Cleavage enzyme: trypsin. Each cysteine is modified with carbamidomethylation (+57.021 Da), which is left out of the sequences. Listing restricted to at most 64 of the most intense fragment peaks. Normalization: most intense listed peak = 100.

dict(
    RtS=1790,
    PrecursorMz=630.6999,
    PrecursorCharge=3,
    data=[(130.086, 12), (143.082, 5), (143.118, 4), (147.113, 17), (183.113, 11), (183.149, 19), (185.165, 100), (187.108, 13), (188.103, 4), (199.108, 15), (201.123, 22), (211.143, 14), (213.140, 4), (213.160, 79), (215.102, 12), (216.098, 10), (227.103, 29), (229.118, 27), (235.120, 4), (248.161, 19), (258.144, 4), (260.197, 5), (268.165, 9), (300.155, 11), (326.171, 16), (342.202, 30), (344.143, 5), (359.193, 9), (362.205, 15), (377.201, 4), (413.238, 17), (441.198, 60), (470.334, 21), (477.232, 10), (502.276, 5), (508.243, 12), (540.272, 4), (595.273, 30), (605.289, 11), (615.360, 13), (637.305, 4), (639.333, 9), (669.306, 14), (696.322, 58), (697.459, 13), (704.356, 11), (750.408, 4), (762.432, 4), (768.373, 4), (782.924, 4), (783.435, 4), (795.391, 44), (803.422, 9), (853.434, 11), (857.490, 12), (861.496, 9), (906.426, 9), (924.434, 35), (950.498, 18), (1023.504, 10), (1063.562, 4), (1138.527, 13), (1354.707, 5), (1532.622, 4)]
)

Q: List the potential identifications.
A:
1. IVLPLGPHLFVVQDSQK, confident

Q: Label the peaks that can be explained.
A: y(1)-17 (130.09) | y(1) (147.11) | a(2) (185.17) | b(2) (213.16) | y(2)-17 (258.14) | PLG internal (268.17) | y(3) (362.21) | y(4) (477.23) | PLGPH internal (502.28) | y(5) (605.29) | PLGPHL internal (615.36) | y(6) (704.36) | y(14)^2+ (782.92) | y(7) (803.42) | y(8) (950.50) | y(9) (1063.56) | y(12) (1354.71)

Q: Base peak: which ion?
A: mz=185.165; ion=a(2); description=the first 2 residues (IV), charge 1+, minus CO